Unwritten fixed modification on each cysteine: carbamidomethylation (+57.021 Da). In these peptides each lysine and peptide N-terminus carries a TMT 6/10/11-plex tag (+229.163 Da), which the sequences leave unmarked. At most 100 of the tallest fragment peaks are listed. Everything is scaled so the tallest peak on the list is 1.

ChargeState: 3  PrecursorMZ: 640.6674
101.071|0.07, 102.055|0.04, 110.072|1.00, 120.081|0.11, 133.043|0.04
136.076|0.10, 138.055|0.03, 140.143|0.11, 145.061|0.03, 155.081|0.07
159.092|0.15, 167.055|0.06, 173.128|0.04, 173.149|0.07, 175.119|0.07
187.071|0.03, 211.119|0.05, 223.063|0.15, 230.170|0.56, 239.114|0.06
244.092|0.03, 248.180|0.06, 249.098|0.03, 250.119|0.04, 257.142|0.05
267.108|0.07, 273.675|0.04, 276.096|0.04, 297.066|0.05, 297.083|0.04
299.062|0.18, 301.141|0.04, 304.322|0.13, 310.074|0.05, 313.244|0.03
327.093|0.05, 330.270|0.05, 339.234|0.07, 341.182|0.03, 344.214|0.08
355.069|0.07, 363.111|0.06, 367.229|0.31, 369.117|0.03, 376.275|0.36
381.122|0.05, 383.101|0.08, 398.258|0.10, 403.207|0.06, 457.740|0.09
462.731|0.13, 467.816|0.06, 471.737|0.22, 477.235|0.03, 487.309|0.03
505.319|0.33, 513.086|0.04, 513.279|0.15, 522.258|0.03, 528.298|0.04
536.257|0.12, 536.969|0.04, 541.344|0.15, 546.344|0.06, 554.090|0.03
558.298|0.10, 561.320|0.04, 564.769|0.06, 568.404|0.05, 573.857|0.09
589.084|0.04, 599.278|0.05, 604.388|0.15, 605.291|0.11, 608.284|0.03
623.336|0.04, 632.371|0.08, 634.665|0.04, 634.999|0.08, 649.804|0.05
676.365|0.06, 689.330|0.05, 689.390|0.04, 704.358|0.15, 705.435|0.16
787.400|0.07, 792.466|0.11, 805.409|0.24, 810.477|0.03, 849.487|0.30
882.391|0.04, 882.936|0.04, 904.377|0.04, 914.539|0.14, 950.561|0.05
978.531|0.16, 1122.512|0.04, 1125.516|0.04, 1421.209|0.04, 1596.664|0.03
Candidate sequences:
* SCQVTHEGSTVEK (0.99)
Mods: only the fixed ones
Formula: C74[13C]8H136N20[15N]2O28S
Calculated mass: 1918.9824 Da
Precursor neutral mass: 1918.980 Da
Termini: one end was not made by the enzyme
Matched peaks:
101.071: immonium Q
102.055: immonium E
110.072: immonium H
133.043: immonium C(cam)
145.061: internal-GS
187.071: internal-EG
211.119: internal-TH-CO
230.170: intact tag
239.114: internal-TH
249.098: internal-HE-H2O
267.108: internal-HE
344.214: y4-H2O++
376.275: y1
462.731: b6-H2O++
471.737: b6++
477.235: b2
487.309: y2-H2O
505.319: y2
536.257: b7++
558.298: y8++
564.769: b8++
599.278: b9-H2O++
604.388: y3
605.291: b3
608.284: b9++
634.665: p-H2O+++
634.999: p-H2O+++ isotope
649.804: b10-H2O++
676.365: a4
704.358: b4
705.435: y4
787.400: b5-H2O
792.466: y5
805.409: b5
849.487: y6
978.531: y7

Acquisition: Sample organism: Homo sapiens. The study asked whether plasma protein N-glycosylation sites can serve as biomarkers for early diagnosis of lung adenocarcinoma. Plasma from stage I lung adenocarcinoma patients and healthy controls was TMT-labelled, enriched for N-glycopeptides and analysed by LC-MS/MS. Only a few fraction runs of one multiplexed set are deposited here. Experimental condition: material: blood plasma; extract: HILIC-enriched N-glycopeptides, deglycosylated with PNGase F; mixed groups: stage I lung adenocarcinoma and healthy controls. The proteins had been digested by trypsin. The peptide ions were fragmented by HCD; the mass spectrometer was Q Exactive HF.